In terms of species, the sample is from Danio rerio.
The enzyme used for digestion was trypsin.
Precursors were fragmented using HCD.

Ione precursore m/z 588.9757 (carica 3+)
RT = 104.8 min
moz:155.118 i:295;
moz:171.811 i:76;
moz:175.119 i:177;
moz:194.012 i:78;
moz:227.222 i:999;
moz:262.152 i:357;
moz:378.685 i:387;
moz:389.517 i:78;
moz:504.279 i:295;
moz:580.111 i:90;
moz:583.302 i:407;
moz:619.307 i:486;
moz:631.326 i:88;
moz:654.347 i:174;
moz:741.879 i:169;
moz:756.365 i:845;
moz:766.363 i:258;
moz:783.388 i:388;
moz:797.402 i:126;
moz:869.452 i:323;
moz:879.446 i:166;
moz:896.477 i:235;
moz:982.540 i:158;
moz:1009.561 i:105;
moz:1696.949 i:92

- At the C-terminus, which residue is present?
  Arginine [R].

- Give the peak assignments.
  y1 +R at 175.119, y2 +S at 262.152, y4 +LE at 504.279, y5 +D at 619.307, y6 +H at 756.365, y6^2 at 378.685, y7 +L at 869.452, y8 +I at 982.540, y12^2 at 741.879, b1 +[Delta:H(2)C(2)]-K at 155.118, b5 at 654.347, b6 +E at 783.388, b7 +I at 896.477, b8 +L at 1009.561, b10^2 +HD at 631.326, y13-NH3^2 at 797.402, b6-NH3 at 766.363, b7-NH3 at 879.446, precursor-NH3^3 at 583.302

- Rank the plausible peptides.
  [Delta:H(2)C(2)]-KQELEEILHDLESR
Conf.: strong, 90%
Other possibilities: n/a

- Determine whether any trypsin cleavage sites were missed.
  Yes, 1: after K1.

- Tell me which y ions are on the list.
  y1, y2, y4, y5, y6, y7, y8 and y12.

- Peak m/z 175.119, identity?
  m/z 175.119 is identified as y1, representing the last residue (R), charge 1+.